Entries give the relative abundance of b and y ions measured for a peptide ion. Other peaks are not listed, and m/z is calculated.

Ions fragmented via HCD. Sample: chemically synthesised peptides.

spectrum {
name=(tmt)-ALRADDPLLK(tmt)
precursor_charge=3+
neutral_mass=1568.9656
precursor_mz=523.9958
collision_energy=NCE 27
# mass/charge  RelativeIntensity  assignment
376.276  0.02  y1+
378.732  0.09  b5++
436.245  1.00  b6++
489.360  0.02  y2+
699.497  0.22  y4+
814.524  0.01  y5+
}

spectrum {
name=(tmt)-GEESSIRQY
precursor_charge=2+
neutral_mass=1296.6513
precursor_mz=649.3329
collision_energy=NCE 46
# mass/charge  RelativeIntensity  assignment
182.081  0.10  y1+
287.192  0.12  b1+
310.140  0.06  y2+
416.234  0.36  b2+
466.241  0.07  y3+
494.767  0.12  b7++
545.277  0.51  b3+
579.325  0.03  y4+
632.309  0.63  b4+
666.357  0.05  y5+
719.341  1.00  b5+
753.389  0.19  y6+
832.425  0.18  b6+
882.432  0.12  y7+
1011.474  0.05  y8+
}

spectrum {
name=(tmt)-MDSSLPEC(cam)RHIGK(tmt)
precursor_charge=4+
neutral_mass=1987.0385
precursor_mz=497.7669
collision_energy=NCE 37
# mass/charge  RelativeIntensity  assignment
333.862  0.01  y6+++
342.224  0.02  y4++
361.211  0.04  b1+
376.276  0.04  y1+
409.227  0.17  y8+++
420.274  0.02  y5++
433.297  0.24  y2+
476.238  0.16  b2+
500.290  0.25  y6++
546.381  0.07  y3+
563.270  0.20  b3+
564.811  0.20  y7++
613.337  1.00  y8++
650.302  0.55  b4+
653.310  0.04  b9++
669.879  0.02  y9++
683.440  0.07  y4+
721.840  0.01  b10++
763.386  0.06  b5+
}

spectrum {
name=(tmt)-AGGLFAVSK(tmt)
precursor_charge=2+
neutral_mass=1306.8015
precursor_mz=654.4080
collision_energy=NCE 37
# mass/charge  RelativeIntensity  assignment
301.207  0.44  b1+
358.229  0.22  b2+
376.276  0.43  y1+
415.250  0.48  b3+
463.308  0.93  y2+
528.334  0.72  b4+
562.376  0.44  y3+
633.413  0.50  y4+
675.403  0.76  b5+
746.440  1.00  b6+
780.482  0.53  y5+
845.508  0.60  b7+
893.566  0.11  y6+
932.540  0.22  b8+
950.587  0.25  y7+
1007.609  0.42  y8+
}

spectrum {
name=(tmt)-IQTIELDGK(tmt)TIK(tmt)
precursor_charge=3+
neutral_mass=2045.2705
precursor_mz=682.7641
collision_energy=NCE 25
# mass/charge  RelativeIntensity  assignment
502.847  1.00  y5++
616.903  0.12  y7++
852.519  0.25  y11++
1042.598  0.50  b7+
}

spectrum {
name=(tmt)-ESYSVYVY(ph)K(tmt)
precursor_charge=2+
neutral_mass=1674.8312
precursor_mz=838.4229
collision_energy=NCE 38
# mass/charge  RelativeIntensity  assignment
359.213  1.00  b1+
376.276  0.75  y1+
441.222  0.02  y4++
446.245  0.70  b2+
609.308  0.52  b3+
619.305  0.68  y2+
696.340  0.82  b4+
718.374  0.35  y3+
795.409  0.60  b5+
881.437  0.52  y4+
958.472  0.45  b6+
980.506  0.11  y5+
1057.540  0.22  b7+
1067.538  0.13  y6+
1230.601  0.04  y7+
1300.570  0.04  b8+
1317.633  0.07  y8+
}

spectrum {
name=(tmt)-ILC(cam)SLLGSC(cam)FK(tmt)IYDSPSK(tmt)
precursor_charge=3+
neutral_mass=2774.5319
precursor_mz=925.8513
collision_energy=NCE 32
# mass/charge  RelativeIntensity  assignment
343.254  0.44  b1+
376.276  0.22  y1+
456.338  0.22  b2+
560.361  0.22  y3+
647.393  1.00  y4+
762.419  0.11  y5+
816.485  0.22  b5+
869.493  0.44  b11++
895.482  0.11  y11++
923.992  0.22  y12++
929.569  0.22  b6+
1007.567  0.11  b13++
1065.081  1.00  b14++
1080.592  0.11  y15++
1160.608  0.22  y16++
1217.150  0.22  y17++
}

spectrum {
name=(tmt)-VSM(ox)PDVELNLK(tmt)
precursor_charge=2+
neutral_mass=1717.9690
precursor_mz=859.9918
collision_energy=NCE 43
# mass/charge  RelativeIntensity  assignment
329.239  0.85  b1+
376.276  0.75  y1+
416.271  1.00  b2+
489.360  0.37  y2+
563.306  0.09  b3+
603.403  0.37  y3+
716.487  0.25  y4+
775.386  0.05  b5+
845.529  0.11  y5+
874.454  0.02  b6+
944.598  0.15  y6+
1059.625  0.02  y7+
1156.677  0.11  y8+
}

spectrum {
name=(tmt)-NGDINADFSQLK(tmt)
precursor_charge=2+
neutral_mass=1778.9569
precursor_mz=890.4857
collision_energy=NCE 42
# mass/charge  RelativeIntensity  assignment
344.213  0.25  b1+
376.276  0.44  y1+
401.235  0.12  b2+
489.360  0.21  y2+
516.262  1.00  b3+
617.418  0.08  y3+
629.346  0.12  b4+
704.450  0.10  y4+
743.389  0.17  b5+
814.426  0.07  b6+
851.519  0.13  y5+
929.453  0.30  b7+
966.546  0.03  y6+
1037.583  0.03  y7+
1076.521  0.04  b8+
1163.553  0.05  b9+
}

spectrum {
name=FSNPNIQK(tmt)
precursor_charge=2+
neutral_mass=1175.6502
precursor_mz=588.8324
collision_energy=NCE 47
# mass/charge  RelativeIntensity  assignment
235.108  0.07  b2+
349.151  0.02  b3+
376.276  1.00  y1+
414.761  0.02  y5++
504.334  0.97  y2+
617.418  0.42  y3+
731.461  0.18  y4+
828.514  0.13  y5+
}

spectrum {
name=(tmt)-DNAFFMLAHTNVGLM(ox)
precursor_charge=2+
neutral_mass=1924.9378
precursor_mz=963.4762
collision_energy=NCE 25
# mass/charge  RelativeIntensity  assignment
166.053  0.05  y1+
279.137  0.03  y2+
336.159  0.05  y3+
345.197  0.06  b1+
435.227  0.07  y4+
530.277  0.02  b3+
549.270  0.08  y5+
638.821  0.11  b9++
650.318  0.08  y6+
677.346  0.05  b4+
689.345  0.18  b10++
746.366  0.42  b11++
787.377  0.17  y7+
795.900  1.00  b12++
824.414  0.54  b5+
858.414  0.08  y8+
880.953  0.72  b14++
955.455  0.28  b6+
971.498  0.03  y9+
1068.539  0.14  b7+
1102.538  0.01  y10+
1139.576  0.20  b8+
1249.607  0.02  y11+
1276.635  0.07  b9+
1377.682  0.03  b10+
}